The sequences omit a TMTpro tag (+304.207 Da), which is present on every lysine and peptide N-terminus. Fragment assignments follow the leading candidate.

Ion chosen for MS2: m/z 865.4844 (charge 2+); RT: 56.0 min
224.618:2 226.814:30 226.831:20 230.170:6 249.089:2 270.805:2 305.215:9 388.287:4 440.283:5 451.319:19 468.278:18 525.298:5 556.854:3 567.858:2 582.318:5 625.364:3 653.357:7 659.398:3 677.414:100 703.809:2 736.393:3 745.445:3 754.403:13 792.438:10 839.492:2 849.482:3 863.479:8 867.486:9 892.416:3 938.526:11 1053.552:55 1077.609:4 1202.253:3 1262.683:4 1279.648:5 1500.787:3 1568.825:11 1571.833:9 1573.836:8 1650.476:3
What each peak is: 451.319 is y(1) +K, 677.414 is y(3) +PE, 792.438 is y(4) +D, 863.479 is y(5) +A, 1077.609 is y(7) +TL, 1262.683 is y(10) +GGA, 468.278 is b(1) +Y, 525.298 is b(2) +G, 582.318 is b(3) +G, 653.357 is b(4) +A, 754.403 is b(5) +T, 867.486 is b(6) +L, 938.526 is b(7) +A, 1053.552 is b(8) +D, 1279.648 is b(10) +PE, 659.398 is y(3)-H2O, 736.393 is b(5)-H2O, 849.482 is b(6)-H2O, 440.283 is a(1), 625.364 is a(4), 839.492 is a(6), 305.215 is intact tag
Top hit: YGGATLADPEK (0.99)
Modified residues: only the fixed ones; Elemental formula: C65[13C]14H126N14[15N]4O24; Intensity explained: 72%; Bond coverage: 9 of 10; Neutral mass: 1728.954 Da; Stretches of unproven order: P9-E10

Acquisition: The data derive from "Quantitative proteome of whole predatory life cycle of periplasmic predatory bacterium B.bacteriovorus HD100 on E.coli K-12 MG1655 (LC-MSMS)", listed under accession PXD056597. The sample derives from Bdellovibrio bacteriovorus HD100. Conditions of this sample: strain: HD100 and K-12 MG1655; material: cell pellet; genotype: wild type; medium: Ca/HEPES buffer. Digestion: trypsin. The experiment used Orbitrap Fusion Lumos as its mass spectrometer.